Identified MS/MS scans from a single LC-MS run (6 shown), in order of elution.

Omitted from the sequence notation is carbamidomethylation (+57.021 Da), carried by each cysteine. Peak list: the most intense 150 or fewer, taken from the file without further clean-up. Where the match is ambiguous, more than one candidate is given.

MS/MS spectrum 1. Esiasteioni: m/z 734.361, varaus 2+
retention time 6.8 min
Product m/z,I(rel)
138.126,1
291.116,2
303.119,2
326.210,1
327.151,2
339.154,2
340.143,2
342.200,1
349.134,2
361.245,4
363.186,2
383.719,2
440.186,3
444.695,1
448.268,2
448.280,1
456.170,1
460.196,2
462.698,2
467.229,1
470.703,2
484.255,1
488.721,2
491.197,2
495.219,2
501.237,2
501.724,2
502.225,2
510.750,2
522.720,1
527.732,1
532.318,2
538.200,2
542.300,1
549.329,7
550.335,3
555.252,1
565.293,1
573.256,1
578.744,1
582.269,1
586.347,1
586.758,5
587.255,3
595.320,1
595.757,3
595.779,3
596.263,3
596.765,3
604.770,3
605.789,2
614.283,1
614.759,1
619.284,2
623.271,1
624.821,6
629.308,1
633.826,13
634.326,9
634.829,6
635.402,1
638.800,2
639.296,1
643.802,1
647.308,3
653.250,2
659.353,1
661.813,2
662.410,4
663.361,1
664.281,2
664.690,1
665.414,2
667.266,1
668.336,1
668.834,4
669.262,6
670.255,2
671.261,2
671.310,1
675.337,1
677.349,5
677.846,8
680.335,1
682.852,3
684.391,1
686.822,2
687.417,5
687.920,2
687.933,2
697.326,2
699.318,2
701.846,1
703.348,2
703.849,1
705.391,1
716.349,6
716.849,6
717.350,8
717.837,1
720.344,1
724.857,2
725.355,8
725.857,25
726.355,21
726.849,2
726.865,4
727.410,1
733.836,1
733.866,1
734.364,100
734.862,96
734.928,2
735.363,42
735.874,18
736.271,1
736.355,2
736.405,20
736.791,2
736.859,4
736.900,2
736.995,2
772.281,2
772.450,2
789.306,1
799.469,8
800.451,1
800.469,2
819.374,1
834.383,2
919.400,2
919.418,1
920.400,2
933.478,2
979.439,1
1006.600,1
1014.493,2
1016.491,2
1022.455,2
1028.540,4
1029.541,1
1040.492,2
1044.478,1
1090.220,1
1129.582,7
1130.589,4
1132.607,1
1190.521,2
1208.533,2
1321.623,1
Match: NSHTNDHLTSTLK [0.99]
Peak assignments: 361.245 = y3, 440.186 = b4, 448.280 = y4, 460.196 = b8^2, 467.229 = int(DHLT), 501.724 = b9-H2O^2, 502.225 = b9-NH3^2, 549.329 = y5, 550.335 = y5+i, 565.293 = y10^2, 595.757 = b11-H2O^2, 596.263 = b11-H2O^2+i, 596.765 = b11-H2O^2+2i, 604.770 = b11^2, 624.821 = y11-H2O^2, 633.826 = y11^2, 634.326 = y11^2+i, 634.829 = y11^2+2i, 662.410 = y6, 668.336 = y12-H2O^2, 668.834 = y12-NH3^2, 669.262 = b6, 677.349 = y12^2, 677.846 = y12^2+i, 725.355 = parent-H2O^2, 725.857 = parent-NH3^2, 726.355 = parent-NH3^2+i, 734.364 = parent^2, 734.862 = parent^2+i, 735.363 = parent^2+2i, 789.306 = b7-NH3, 799.469 = y7, 800.469 = y7+i, 919.400 = b8, 920.400 = b8+i, 1028.540 = y9, 1029.541 = y9+i, 1129.582 = y10, 1130.589 = y10+i, 1190.521 = b11-H2O, 1208.533 = b11, 1321.623 = b12

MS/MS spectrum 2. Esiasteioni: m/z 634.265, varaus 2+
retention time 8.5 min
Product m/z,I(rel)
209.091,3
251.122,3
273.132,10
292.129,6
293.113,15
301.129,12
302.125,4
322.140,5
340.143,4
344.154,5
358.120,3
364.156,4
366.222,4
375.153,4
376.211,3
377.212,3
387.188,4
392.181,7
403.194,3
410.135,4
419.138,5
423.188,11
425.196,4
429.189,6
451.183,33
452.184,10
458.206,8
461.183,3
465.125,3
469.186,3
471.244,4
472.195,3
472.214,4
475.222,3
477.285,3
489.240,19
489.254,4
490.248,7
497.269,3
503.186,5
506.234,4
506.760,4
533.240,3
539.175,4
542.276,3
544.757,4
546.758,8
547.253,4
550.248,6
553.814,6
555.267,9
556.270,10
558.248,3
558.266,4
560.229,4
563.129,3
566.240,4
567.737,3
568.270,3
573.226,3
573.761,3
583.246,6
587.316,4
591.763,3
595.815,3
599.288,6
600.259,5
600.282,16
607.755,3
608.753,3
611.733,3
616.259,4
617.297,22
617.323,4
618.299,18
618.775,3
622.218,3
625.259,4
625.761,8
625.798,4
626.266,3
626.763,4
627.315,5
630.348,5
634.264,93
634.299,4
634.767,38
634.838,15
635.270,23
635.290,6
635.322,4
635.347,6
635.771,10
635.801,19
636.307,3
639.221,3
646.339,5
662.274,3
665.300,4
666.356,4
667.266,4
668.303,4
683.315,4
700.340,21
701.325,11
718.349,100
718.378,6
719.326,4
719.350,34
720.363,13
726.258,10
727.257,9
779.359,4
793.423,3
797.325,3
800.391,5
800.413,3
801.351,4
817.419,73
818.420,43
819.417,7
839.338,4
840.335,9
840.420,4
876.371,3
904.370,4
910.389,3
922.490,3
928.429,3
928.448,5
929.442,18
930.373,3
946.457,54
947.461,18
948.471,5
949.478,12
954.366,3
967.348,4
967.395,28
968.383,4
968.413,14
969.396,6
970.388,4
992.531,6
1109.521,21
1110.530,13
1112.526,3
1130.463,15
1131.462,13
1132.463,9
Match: HYGAISCDGCK [0.90]
Peak assignments: 273.132 = a2, 301.129 = b2, 340.143 = b3-H2O, 429.189 = b4, 461.183 = y4-H2O, 472.195 = b9-H2O^2, 542.276 = b5, 625.259 = parent-H2O^2, 625.761 = parent-NH3^2, 626.266 = parent-NH3^2+i, 626.763 = parent-NH3^2+2i, 634.264 = parent^2, 634.767 = parent^2+i, 635.270 = parent^2+2i, 639.221 = y5, 726.258 = y6, 727.257 = y6+i, 839.338 = y7, 876.371 = a8, 904.370 = b8, 910.389 = y8, 967.395 = y9, 1130.463 = y10, 1131.462 = y10+i, 1132.463 = y10+2i

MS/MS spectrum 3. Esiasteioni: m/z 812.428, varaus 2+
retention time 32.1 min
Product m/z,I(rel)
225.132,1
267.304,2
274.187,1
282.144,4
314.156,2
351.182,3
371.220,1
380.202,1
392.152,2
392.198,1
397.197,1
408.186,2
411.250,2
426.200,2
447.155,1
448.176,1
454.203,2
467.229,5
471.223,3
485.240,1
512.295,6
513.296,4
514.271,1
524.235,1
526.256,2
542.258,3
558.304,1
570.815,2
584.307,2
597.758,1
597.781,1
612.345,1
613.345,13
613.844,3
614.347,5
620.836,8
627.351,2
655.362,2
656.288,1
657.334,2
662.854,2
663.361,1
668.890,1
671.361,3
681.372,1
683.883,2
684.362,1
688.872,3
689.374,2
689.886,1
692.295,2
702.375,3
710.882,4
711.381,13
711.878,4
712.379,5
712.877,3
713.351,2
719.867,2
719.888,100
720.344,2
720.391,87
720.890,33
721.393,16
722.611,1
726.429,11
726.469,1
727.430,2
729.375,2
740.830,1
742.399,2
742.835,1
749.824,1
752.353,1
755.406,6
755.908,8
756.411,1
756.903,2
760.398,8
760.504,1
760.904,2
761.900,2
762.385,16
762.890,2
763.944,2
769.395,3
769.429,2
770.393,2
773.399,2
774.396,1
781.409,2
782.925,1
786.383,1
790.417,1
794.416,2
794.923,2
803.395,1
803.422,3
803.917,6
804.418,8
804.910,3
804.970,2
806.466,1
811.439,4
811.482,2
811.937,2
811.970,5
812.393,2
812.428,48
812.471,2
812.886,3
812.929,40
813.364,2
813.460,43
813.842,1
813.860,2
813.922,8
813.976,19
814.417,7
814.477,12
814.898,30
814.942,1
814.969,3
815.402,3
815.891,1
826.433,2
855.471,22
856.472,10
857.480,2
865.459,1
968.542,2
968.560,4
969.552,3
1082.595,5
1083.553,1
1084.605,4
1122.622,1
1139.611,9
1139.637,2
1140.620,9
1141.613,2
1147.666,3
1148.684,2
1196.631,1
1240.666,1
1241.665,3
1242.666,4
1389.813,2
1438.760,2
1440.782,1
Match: NAPTTGNIELTTHVR [0.99]
Peak assignments: 274.187 = y2, 411.250 = y3, 467.229 = b5-H2O, 471.223 = int(PTTGN), 485.240 = b5, 512.295 = y4, 513.296 = y4+i, 542.258 = b6, 584.307 = int(PTTGNI), 613.345 = y5, 614.347 = y5+i, 620.836 = y11^2, 662.854 = y12-NH3^2, 663.361 = y12-NH3^2+i, 671.361 = y12^2, 710.882 = y13-H2O^2, 711.381 = y13-NH3^2, 711.878 = y13-NH3^2+i, 712.379 = y13-NH3^2+2i, 712.877 = y13-NH3^2+3i, 719.888 = y13^2, 720.391 = y13^2+i, 720.890 = y13^2+2i, 721.393 = y13^2+3i, 726.429 = y6, 727.430 = y6+i, 752.353 = b8-NH3, 755.406 = y14^2, 755.908 = y14^2+i, 756.411 = y14^2+2i, 769.395 = b8, 770.393 = b8+i, 803.422 = parent-H2O^2, 803.917 = parent-NH3^2, 804.418 = parent-NH3^2+i, 812.428 = parent^2, 812.929 = parent^2+i, 855.471 = y7, 856.472 = y7+i, 857.480 = y7+2i, 968.560 = y8, 1082.595 = y9, 1139.611 = y10, 1140.620 = y10+i, 1240.666 = y11, 1438.760 = y13

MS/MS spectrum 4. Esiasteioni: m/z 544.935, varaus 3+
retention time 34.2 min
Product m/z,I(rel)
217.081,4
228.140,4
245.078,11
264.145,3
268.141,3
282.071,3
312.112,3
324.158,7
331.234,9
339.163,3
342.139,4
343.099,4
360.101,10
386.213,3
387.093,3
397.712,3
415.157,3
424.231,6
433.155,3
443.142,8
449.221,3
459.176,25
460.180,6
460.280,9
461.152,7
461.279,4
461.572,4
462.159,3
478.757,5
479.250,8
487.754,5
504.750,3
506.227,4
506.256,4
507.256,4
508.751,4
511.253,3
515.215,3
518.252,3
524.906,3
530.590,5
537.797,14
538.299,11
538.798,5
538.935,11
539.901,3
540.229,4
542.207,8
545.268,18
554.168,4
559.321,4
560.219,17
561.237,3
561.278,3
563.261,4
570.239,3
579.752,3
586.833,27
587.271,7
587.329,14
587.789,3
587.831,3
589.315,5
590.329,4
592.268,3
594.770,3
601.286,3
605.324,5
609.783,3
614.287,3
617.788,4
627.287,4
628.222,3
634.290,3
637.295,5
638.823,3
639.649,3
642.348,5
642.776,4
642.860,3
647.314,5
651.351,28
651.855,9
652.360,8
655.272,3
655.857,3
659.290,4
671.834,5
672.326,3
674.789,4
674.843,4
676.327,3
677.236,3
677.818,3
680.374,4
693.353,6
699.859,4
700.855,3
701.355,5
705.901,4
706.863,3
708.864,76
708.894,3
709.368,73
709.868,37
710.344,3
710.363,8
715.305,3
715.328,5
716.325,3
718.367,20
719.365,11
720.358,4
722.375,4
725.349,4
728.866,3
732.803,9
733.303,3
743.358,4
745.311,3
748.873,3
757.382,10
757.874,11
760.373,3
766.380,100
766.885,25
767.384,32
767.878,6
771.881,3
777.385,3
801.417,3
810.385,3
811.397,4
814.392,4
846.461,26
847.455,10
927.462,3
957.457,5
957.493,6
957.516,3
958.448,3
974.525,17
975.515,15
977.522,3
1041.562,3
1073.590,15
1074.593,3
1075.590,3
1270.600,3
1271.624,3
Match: TDDEVVQKEEEAIK [0.99]
Peak assignments: 217.081 = b2, 245.078 = int(DE), 331.234 = y3, 433.155 = a4, 443.142 = b4-H2O, 449.221 = b8-H2O^2, 459.176 = int(DDEV), 460.180 = int(DDEV)+i, 460.280 = y4, 461.152 = b4, 461.279 = y4+i, 462.159 = b4+i, 478.757 = y8-H2O^2, 479.250 = y8-NH3^2, 487.754 = y8^2, 511.253 = y13^3, 538.935 = parent-H2O^3, 542.207 = b5-H2O, 560.219 = b5, 586.833 = y10^2, 587.271 = b10^2, 589.315 = y5, 642.348 = y11-H2O^2, 642.776 = b11-H2O^2, 651.351 = y11^2, 651.855 = y11^2+i, 652.360 = y11^2+2i, 659.290 = b6, 699.859 = y12-H2O^2, 708.864 = y12^2, 709.368 = y12^2+i, 709.868 = y12^2+2i, 710.363 = y12^2+3i, 718.367 = y6, 719.365 = y6+i, 757.382 = y13-H2O^2, 757.874 = y13-NH3^2, 766.380 = y13^2, 766.885 = y13^2+i, 767.384 = y13^2+2i, 846.461 = y7, 957.493 = y8-NH3, 974.525 = y8, 1073.590 = y9, 1074.593 = y9+i, 1075.590 = y9+2i

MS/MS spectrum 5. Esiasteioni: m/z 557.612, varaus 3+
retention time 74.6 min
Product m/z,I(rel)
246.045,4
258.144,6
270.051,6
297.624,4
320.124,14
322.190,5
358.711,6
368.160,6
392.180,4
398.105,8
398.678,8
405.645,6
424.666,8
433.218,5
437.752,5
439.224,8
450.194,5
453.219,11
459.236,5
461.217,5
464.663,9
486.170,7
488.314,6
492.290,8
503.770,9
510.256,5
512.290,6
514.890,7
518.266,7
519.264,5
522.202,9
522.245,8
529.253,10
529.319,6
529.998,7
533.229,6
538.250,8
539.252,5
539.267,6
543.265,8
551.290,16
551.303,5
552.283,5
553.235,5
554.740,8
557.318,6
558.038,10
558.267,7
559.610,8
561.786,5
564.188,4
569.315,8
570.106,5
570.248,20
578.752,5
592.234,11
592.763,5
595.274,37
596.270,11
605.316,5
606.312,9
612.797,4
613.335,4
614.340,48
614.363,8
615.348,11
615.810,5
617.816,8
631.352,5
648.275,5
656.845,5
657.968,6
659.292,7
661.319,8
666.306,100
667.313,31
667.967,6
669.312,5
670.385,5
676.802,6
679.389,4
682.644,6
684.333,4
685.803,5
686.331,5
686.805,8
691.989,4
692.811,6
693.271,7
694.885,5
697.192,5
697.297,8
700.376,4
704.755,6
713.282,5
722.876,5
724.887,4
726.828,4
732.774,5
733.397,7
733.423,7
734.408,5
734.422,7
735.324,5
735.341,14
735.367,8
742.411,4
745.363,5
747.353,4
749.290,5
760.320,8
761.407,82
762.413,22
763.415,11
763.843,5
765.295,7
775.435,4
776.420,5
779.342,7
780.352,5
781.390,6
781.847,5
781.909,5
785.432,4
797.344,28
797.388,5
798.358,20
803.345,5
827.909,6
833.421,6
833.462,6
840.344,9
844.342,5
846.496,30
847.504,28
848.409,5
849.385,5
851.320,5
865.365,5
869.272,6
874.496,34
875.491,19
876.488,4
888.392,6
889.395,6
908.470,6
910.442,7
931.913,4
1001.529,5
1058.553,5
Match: RPFGVGFLMAGFDEK [0.90]
Peak assignments: 258.144 = y2-H2O, 320.124 = int(GFD), 437.752 = b8^2, 529.253 = y9^2, 538.250 = y4, 539.252 = y4+i, 595.274 = y5, 614.340 = b6, 615.348 = b6+i, 666.306 = y6, 667.313 = y6+i, 761.407 = b7, 762.413 = b7+i, 763.415 = b7+2i, 779.342 = y7-H2O, 780.352 = y7-H2O+i, 797.344 = y7, 846.496 = a8, 847.504 = a8+i, 874.496 = b8, 910.442 = y8, 1058.553 = b10-H2O

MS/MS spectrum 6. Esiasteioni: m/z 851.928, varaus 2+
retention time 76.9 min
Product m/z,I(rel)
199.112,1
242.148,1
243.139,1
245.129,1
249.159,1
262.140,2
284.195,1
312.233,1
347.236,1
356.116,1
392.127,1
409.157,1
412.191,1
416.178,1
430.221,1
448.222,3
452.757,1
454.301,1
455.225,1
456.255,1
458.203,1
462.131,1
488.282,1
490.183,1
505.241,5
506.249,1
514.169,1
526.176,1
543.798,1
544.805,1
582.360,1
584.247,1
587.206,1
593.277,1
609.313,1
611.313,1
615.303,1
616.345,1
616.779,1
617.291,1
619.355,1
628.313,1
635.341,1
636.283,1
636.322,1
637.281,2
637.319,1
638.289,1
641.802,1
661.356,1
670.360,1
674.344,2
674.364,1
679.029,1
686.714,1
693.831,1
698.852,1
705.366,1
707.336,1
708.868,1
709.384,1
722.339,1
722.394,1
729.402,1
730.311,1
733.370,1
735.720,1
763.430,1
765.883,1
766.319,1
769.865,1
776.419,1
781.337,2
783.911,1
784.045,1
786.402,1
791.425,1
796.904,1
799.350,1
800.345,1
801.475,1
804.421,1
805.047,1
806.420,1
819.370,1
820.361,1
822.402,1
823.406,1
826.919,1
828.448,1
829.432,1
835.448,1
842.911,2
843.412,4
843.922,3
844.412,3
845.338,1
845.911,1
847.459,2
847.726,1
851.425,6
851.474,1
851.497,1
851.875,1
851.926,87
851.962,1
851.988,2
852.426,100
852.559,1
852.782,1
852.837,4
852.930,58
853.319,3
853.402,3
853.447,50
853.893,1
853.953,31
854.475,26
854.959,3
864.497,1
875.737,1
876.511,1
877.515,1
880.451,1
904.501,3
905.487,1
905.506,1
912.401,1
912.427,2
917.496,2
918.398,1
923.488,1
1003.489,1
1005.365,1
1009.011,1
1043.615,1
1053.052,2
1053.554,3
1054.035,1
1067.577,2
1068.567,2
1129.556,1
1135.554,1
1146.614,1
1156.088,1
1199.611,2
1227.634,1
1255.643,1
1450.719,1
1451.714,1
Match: RPFGVSFLYMGWDK [0.90]
Peak assignments: 262.140 = y2, 448.222 = y3, 452.757 = b8^2, 505.241 = y4, 506.249 = y4+i, 628.313 = b11^2, 636.283 = y5, 763.430 = a7, 769.865 = b13-H2O^2, 781.337 = y6-H2O, 791.425 = b7, 799.350 = y6, 842.911 = parent-H2O^2, 843.412 = parent-NH3^2, 851.926 = parent^2, 852.426 = parent^2+i, 876.511 = a8, 877.515 = a8+i, 904.501 = b8, 905.506 = b8+i, 912.427 = y7, 1067.577 = b9, 1227.634 = a11, 1255.643 = b11

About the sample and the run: Sample origin: Adineta vaga. The sample: material: whole animal soluble protein extract. The digesting enzyme was trypsin. The peptides were measured on timsTOF Pro.